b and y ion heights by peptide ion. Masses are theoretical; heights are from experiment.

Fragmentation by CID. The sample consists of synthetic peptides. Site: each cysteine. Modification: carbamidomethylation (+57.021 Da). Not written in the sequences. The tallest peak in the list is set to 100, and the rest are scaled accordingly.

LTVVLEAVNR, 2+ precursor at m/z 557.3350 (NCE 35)
175.119 : 2.8 (y1+); 215.139 : 11.9 (b2+)
289.162 : 35.8 (y2+); 314.207 : 9.5 (b3+)
351.201 : 0.4 (y6++); 388.230 : 46.6 (y3+)
400.735 : 0.4 (y7++); 413.276 : 39.7 (b4+)
450.269 : 14.7 (y8++); 459.267 : 50.3 (y4+)
500.793 : 42.7 (y9++); 526.360 : 38.9 (b5+)
588.310 : 92.7 (y5+); 655.403 : 19.3 (b6+)
701.394 : 100.0 (y6+); 726.440 : 24.1 (b7+)
800.462 : 60.2 (y7+); 825.508 : 18.7 (b8+)
899.531 : 47.3 (y8+); 939.551 : 6.8 (b9+)
1000.579 : 2.4 (y9+)

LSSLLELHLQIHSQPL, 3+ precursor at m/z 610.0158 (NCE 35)
201.123 : 12.3 (b2+); 229.155 : 30.6 (y2+)
288.155 : 1.4 (b3+); 347.698 : 1.0 (y6++)
357.213 : 0.9 (y3+); 401.239 : 5.2 (b4+)
444.245 : 0.9 (y4+); 447.258 : 1.1 (b8++)
468.269 : 2.4 (y8++); 514.324 : 5.8 (b5+)
536.799 : 3.5 (y9++); 567.830 : 4.6 (b10++)
581.304 : 3.0 (y5+); 593.341 : 27.8 (y10++)
624.372 : 1.2 (b11++); 643.366 : 3.3 (b6+)
657.862 : 35.4 (y11++); 692.901 : 9.6 (b12++)
694.388 : 2.3 (y6+); 714.404 : 100.0 (y12++)
736.417 : 2.8 (b13++); 756.450 : 1.3 (b7+)
770.946 : 26.9 (y13++); 822.447 : 1.5 (y7+)
848.973 : 12.2 (b15++); 893.509 : 1.3 (b8+)
935.531 : 1.7 (y8+); 1006.593 : 0.1 (b9+)
1072.590 : 0.3 (y9+); 1134.652 : 0.6 (b10+)
1185.674 : 0.2 (y10+); 1247.736 : 0.2 (b11+)

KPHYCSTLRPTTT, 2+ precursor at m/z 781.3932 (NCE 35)
226.155 : 1.3 (b2+); 322.161 : 0.2 (y3+)
363.214 : 0.8 (b3+); 419.214 : 3.4 (y4+)
438.743 : 0.2 (y8++); 494.239 : 0.5 (b8++)
518.758 : 0.1 (y9++); 526.277 : 0.9 (b4+)
572.290 : 2.0 (b9++); 575.315 : 4.5 (y5+)
620.816 : 0.7 (b10++); 668.819 : 100.0 (y11++)
671.340 : 1.3 (b11++); 686.308 : 1.5 (b5+)
688.399 : 1.8 (y6+); 717.346 : 20.4 (y12++)
773.340 : 11.8 (b6+); 789.446 : 1.4 (y7+)
874.388 : 0.3 (b7+); 876.479 : 4.4 (y8+)
987.472 : 1.0 (b8+); 1036.509 : 12.1 (y9+)
1143.573 : 3.6 (b9+); 1199.573 : 14.7 (y10+)
1240.625 : 0.4 (b10+); 1336.631 : 16.1 (y11+)
1433.684 : 1.3 (y12+)

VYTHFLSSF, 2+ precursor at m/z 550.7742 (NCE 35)
166.086 : 25.3 (y1+); 251.126 : 0.2 (b4++)
253.118 : 40.7 (y2+); 263.139 : 13.3 (b2+)
340.150 : 29.4 (y3+); 364.187 : 1.6 (b3+)
381.203 : 0.2 (b6++); 419.708 : 0.1 (y7++)
424.719 : 1.5 (b7++); 453.234 : 5.4 (y4+)
468.235 : 12.2 (b8++); 501.240 : 10.0 (y8++)
501.246 : 10.0 (b4+); 600.303 : 6.7 (y5+)
648.314 : 8.8 (b5+); 737.362 : 2.8 (y6+)
761.398 : 100.0 (b6+); 838.409 : 50.7 (y7+)
848.430 : 61.2 (b7+); 935.462 : 54.2 (b8+)
1001.473 : 5.7 (y8+)

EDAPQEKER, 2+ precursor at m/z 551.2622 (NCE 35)
175.119 : 2.5 (y1+); 245.077 : 3.5 (b2+)
304.162 : 1.6 (y2+); 393.709 : 20.2 (y6++)
413.167 : 0.6 (b4+); 429.227 : 100.0 (y7++)
432.257 : 8.6 (y3+); 486.741 : 7.8 (y8++)
541.225 : 11.8 (b5+); 561.299 : 5.7 (y4+)
670.268 : 2.4 (b6+); 689.358 : 3.0 (y5+)
786.410 : 16.4 (y6+); 857.448 : 2.3 (y7+)
927.405 : 1.6 (b8+); 972.474 : 0.7 (y8+)

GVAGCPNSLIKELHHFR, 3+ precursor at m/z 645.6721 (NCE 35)
228.134 : 2.3 (b3+); 230.127 : 0.4 (y3++)
285.156 : 1.9 (b4+); 298.656 : 1.0 (y4++)
322.187 : 1.0 (y2+); 355.198 : 1.3 (y5++)
445.186 : 5.7 (b5+); 459.246 : 3.9 (y3+)
483.767 : 2.6 (y7++); 540.309 : 3.0 (y8++)
542.239 : 1.3 (b6+); 549.292 : 1.5 (b11++)
596.305 : 6.8 (y4+); 613.814 : 8.5 (b12++)
640.367 : 1.3 (y10++); 656.282 : 1.8 (b7+)
670.356 : 2.0 (b13++); 697.389 : 1.6 (y11++)
709.389 : 2.7 (y5+); 743.314 : 1.8 (b8+)
745.915 : 86.4 (y12++); 807.414 : 2.2 (b15++)
825.930 : 21.8 (y13++); 838.432 : 3.1 (y6+)
854.441 : 62.1 (y14++); 856.398 : 2.7 (b9+)
889.960 : 100.0 (y15++); 939.494 : 0.4 (y16++)
966.527 : 1.1 (y7+); 969.482 : 0.5 (b10+)
1079.611 : 7.7 (y8+); 1097.577 : 0.6 (b11+)
1192.695 : 0.5 (y9+); 1226.620 : 0.1 (b12+)
1339.704 : 0.2 (b13+)

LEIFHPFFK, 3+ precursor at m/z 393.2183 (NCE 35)
147.113 : 0.5 (y1+); 243.134 : 26.8 (b2+)
269.655 : 13.2 (y4++); 294.181 : 0.6 (y2+)
320.676 : 4.2 (b5++); 338.184 : 6.0 (y5++)
356.218 : 1.3 (b3+); 411.719 : 14.5 (y6++)
441.250 : 1.1 (y3+); 442.737 : 0.3 (b7++)
468.261 : 100.0 (y7++); 503.286 : 0.5 (b4+)
516.271 : 0.7 (b8++); 532.782 : 23.0 (y8++)
538.302 : 11.8 (y4+); 640.345 : 2.9 (b5+)
675.361 : 8.1 (y5+); 822.430 : 1.5 (y6+)
884.466 : 0.2 (b7+)

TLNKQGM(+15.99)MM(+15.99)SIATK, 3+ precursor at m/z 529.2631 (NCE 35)
215.139 : 5.6 (b2+); 229.142 : 0.1 (b4++)
248.160 : 0.4 (y2+); 260.160 : 0.2 (y5++)
293.171 : 0.1 (b5++); 319.198 : 1.2 (y3+)
321.682 : 0.1 (b6++); 329.182 : 0.6 (b3+)
333.678 : 0.4 (y6++); 395.200 : 0.9 (b7++)
399.198 : 1.5 (y7++); 432.282 : 0.7 (y4+)
457.277 : 0.6 (b4+); 460.720 : 0.6 (b8++)
472.716 : 1.1 (y8++); 501.227 : 2.6 (y9++)
519.314 : 7.0 (y5+); 534.238 : 0.1 (b9++)
565.256 : 1.6 (y10++); 577.754 : 0.2 (b10++)
585.336 : 0.8 (b5+); 629.304 : 4.6 (y11++)
634.296 : 0.7 (b11++); 642.357 : 0.6 (b6+)
666.349 : 1.9 (y6+); 669.814 : 0.8 (b12++)
686.325 : 100.0 (y12++); 720.338 : 0.8 (b13++)
742.867 : 2.4 (y13++); 789.392 : 0.9 (b7+)
797.390 : 2.1 (y7+); 920.433 : 0.1 (b8+)
944.425 : 0.1 (y8+); 1001.446 : 0.1 (y9+)
1067.468 : 0.1 (b9+); 1129.505 : 0.2 (y10+)

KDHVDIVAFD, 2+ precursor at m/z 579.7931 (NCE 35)
244.129 : 0.8 (b2+); 281.113 : 18.5 (y2+)
298.145 : 0.2 (b5++); 352.150 : 6.1 (y3+)
381.188 : 1.7 (b3+); 404.222 : 1.8 (b7++)
439.740 : 16.0 (b8++); 451.219 : 5.5 (y4+)
480.257 : 5.6 (b4+); 513.274 : 100.0 (b9++)
564.303 : 2.1 (y5+); 595.283 : 3.8 (b5+)
679.330 : 2.3 (y6+); 708.367 : 12.7 (b6+)
778.398 : 1.1 (y7+); 807.436 : 28.9 (b7+)
878.473 : 39.9 (b8+); 915.457 : 1.5 (y8+)
1025.542 : 1.9 (b9+); 1030.484 : 1.3 (y9+)

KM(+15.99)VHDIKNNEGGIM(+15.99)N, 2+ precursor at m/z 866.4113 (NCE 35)
276.138 : 6.7 (b2+); 280.096 : 6.8 (y2+)
375.206 : 2.3 (b3+); 450.202 : 1.0 (y4+)
507.223 : 10.9 (y5+); 512.265 : 4.2 (b4+)
627.292 : 52.1 (b5+); 636.266 : 6.5 (y6+)
670.325 : 8.0 (b12++); 679.312 : 6.7 (y12++)
726.867 : 18.8 (b13++); 728.846 : 5.5 (y13++)
740.376 : 51.9 (b6+); 750.309 : 5.2 (y7+)
800.385 : 94.9 (b14++); 802.364 : 100.0 (y14++)
868.471 : 0.7 (b7+); 982.514 : 2.8 (b8+)
992.447 : 33.7 (y9+); 1096.557 : 1.2 (b9+)
1105.531 : 41.8 (y10+); 1220.558 : 13.0 (y11+)
1225.599 : 20.3 (b10+); 1282.621 : 2.5 (b11+)
1339.642 : 1.3 (b12+); 1357.616 : 10.9 (y12+)
1452.726 : 9.3 (b13+); 1456.685 : 7.7 (y13+)
1603.720 : 2.5 (y14+)

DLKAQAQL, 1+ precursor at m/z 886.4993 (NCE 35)
260.160 : 1.1 (y2+); 331.198 : 5.5 (y3+)
357.213 : 6.2 (b3+); 428.250 : 32.6 (b4+)
459.256 : 9.0 (y4+); 530.293 : 19.2 (y5+)
556.309 : 61.8 (b5+); 627.346 : 100.0 (b6+)
658.388 : 47.5 (y6+); 755.405 : 94.4 (b7+)
771.472 : 67.7 (y7+)